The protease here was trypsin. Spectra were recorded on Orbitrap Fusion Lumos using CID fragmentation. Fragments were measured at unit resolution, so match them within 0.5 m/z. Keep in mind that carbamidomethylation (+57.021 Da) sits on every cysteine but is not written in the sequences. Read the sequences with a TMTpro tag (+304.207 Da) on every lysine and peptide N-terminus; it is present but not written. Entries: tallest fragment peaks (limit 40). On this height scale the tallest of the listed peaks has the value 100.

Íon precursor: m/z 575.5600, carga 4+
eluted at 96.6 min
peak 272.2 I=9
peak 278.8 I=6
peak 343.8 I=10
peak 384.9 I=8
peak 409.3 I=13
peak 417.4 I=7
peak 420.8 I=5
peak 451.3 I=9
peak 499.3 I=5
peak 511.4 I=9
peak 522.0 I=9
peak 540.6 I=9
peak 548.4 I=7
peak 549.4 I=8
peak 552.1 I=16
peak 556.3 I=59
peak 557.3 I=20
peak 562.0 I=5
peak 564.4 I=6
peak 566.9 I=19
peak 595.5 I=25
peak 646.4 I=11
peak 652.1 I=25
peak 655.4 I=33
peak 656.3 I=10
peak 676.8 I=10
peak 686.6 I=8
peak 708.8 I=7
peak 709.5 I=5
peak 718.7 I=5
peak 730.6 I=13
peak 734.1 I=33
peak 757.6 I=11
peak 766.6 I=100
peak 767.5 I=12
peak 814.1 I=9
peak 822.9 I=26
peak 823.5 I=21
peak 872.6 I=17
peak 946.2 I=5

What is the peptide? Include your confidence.
  VLEGHSDFINDLVFHPR 0.99

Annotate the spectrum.
y2 272.2; y4++ 278.8; y6++ 384.9; y3 409.3; b5++ 420.8; b7++ 522.0; y14+++ 552.1; y4 556.3; y4 13C 557.3; b8++ 595.5; b3 646.4; b9++ 652.1; y5 655.4; y5 13C 656.3; b15+++ 676.8; y12++ 730.6; b11-H2O++ 757.6; b11++ 766.6; b12-H2O++ 814.1; b12++ 822.9; b13++ 872.6; b14++ 946.2